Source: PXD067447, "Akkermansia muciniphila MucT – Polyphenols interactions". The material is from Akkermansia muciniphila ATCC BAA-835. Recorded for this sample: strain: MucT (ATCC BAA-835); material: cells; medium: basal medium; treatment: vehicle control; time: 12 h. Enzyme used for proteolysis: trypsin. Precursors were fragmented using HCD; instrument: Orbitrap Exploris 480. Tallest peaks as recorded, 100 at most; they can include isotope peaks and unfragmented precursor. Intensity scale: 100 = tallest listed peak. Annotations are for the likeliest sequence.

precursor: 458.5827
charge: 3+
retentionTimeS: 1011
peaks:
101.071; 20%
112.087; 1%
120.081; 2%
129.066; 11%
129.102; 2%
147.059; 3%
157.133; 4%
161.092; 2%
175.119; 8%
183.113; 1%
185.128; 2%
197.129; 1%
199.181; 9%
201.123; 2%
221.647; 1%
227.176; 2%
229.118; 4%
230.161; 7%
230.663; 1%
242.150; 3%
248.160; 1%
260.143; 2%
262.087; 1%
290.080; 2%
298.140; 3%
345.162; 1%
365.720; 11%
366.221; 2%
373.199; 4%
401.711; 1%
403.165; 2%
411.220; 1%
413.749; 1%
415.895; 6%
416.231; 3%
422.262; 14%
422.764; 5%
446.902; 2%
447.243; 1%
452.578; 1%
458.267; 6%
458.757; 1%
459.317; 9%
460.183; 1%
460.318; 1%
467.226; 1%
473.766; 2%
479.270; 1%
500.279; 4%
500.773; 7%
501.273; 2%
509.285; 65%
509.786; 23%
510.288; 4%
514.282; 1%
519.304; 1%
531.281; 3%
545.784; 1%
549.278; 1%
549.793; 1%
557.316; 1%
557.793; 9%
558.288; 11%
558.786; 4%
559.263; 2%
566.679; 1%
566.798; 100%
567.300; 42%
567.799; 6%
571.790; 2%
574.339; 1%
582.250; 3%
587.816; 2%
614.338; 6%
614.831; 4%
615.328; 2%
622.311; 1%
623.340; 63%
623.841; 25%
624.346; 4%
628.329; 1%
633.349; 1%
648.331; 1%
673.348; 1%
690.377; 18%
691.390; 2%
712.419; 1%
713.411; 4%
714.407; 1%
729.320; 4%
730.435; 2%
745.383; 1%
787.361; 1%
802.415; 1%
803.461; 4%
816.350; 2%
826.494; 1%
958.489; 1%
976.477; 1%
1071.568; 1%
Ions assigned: [(566.80, "y(9)^2"), (509.29, "y(8)^2"), (623.34, "y(10)^2"), (567.30, "y(9)^2 isotope"), (623.84, "y(10)^2 isotope"), (509.79, "y(8)^2 isotope"), (101.07, "a(2)"), (422.26, "y(7)^2"), (365.72, "y(6)^2"), (129.07, "b(2)"), (558.29, "y(9)-NH3^2"), (557.79, "y(9)-H2O^2"), (175.12, "y(1)"), (230.16, "y(3)^2"), (500.77, "y(8)-NH3^2"), (614.34, "y(10)-H2O^2"), (567.80, "y(9)^2 2nd isotope"), (415.90, "y(10)^3"), (422.76, "y(7)^2 isotope"), (624.35, "y(10)^2 2nd isotope"), (614.83, "y(10)-NH3^2"), (500.28, "y(8)-H2O^2"), (558.79, "y(9)-NH3^2 isotope"), (713.41, "y(6)-NH3"), (157.13, "int. AL-CO"), (229.12, "int. LD"), (510.29, "y(8)^2 2nd isotope"), (416.23, "y(10)^3 isotope"), (242.15, "b(3)"), (615.33, "y(10)-NH3^2 isotope"), (403.17, "int. LDC[+71.0371]"), (366.22, "y(6)^2 isotope"), (501.27, "y(8)-NH3^2 isotope"), (290.08, "int. DC[+71.0371]"), (201.12, "int. LD-CO"), (730.44, "y(6)"), (185.13, "int. AL"), (574.34, "y(4)"), (826.49, "y(7)-NH3"), (112.09, "R-NH3 immonium"), (262.09, "int. DC[+71.0371]-CO"), (452.58, "parent-H2O^3"), (345.16, "int. C[+71.0371]LG"), (230.66, "y(3)^2 isotope"), (557.32, "y(4)-NH3"), (712.42, "y(6)-H2O"), (460.18, "int. DC[+71.0371]LG"), (413.75, "y(7)-NH3^2"), (221.65, "y(3)-NH3^2")]
Peptide matches:
1. GALDC[+71.0371]LGVDKRR, 75%
Precursor neutral mass: 1372.726 Da